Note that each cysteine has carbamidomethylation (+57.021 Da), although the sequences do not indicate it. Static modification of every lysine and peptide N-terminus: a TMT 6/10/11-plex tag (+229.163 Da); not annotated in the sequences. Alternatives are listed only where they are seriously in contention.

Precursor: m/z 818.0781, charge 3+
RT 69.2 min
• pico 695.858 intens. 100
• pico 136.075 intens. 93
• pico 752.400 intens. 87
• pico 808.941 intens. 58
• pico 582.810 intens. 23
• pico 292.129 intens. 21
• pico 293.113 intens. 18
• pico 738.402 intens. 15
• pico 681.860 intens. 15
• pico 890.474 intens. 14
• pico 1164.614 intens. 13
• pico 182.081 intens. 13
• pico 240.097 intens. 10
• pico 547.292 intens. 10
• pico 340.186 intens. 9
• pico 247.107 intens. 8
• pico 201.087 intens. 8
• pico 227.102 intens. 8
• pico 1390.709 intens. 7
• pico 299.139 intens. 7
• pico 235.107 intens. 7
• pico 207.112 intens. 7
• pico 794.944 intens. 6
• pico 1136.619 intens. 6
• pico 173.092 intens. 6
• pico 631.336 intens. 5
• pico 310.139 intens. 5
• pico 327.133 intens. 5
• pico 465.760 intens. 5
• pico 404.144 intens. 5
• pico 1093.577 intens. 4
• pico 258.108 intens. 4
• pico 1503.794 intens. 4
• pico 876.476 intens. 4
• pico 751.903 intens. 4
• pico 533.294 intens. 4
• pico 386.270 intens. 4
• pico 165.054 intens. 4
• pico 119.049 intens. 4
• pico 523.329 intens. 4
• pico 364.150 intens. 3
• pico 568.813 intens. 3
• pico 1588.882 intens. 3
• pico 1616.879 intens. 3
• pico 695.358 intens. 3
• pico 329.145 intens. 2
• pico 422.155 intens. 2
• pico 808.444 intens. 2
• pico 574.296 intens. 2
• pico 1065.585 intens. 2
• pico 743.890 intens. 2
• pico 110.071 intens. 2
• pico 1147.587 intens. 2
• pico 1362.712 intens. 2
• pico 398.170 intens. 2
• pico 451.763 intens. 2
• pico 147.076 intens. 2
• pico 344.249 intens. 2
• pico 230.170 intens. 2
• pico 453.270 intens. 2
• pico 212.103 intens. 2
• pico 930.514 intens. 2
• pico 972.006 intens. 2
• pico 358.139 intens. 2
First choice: RHPYFYAPELLYYAEQY
Confidence: 0.99
Other candidates: none in contention
Formula: C117[13C]4H163N24[15N]O30 | Theoretical neutral mass: 2451.2102 Da | Mass error: +0.9 ppm | Bonds covered: 13 of 16 | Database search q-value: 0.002 | Precursor neutral mass: 2451.212 Da | Residues the ladder does not order: P3-F5, A14-E15
What each peak is:
- 110.071: imm(H)
- 136.075: imm(Y)
- 173.092: AE-CO internal
- 182.081: y1
- 201.087: AE internal
- 207.112: YA-CO internal
- 227.102: PE internal
- 230.170: intact tag
- 235.107: YA internal
- 240.097: EQ-H2O internal
- 258.108: EQ internal
- 292.129: y2-H2O
- 293.113: y2-NH3
- 299.139: YY-CO internal
- 310.139: y2
- 327.133: YY internal
- 329.145: AEQ internal
- 340.186: PEL internal
- 364.150: YAE internal
- 386.270: b1
- 398.170: YYA internal
- 422.155: y3-NH3
- 453.270: PELL internal
- 465.760: b5++
- 523.329: b2
- 547.292: b6++
- 574.296: b7-NH3++
- 582.810: b7++
- 631.336: b8++
- 695.858: b9++
- 743.890: b10-NH3++
- 752.400: b10++
- 808.941: b11++
- 890.474: b12++
- 930.514: b5
- 972.006: b13++
- 1065.585: a6
- 1093.577: b6
- 1136.619: a7
- 1147.587: b7-NH3
- 1164.614: b7
- 1362.712: a9
- 1390.709: b9
- 1503.794: b10
- 1588.882: a11
- 1616.879: b11

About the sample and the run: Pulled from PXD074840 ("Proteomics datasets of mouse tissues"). Source organism: Mus musculus. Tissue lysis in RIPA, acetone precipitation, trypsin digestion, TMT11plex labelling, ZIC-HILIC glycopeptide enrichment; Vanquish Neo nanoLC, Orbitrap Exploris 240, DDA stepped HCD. Recorded for this sample: strain: C57BL/6N; sex: male and female mixed in TMT set. Protease used: trypsin. Instrument: Orbitrap Exploris 240, HCD.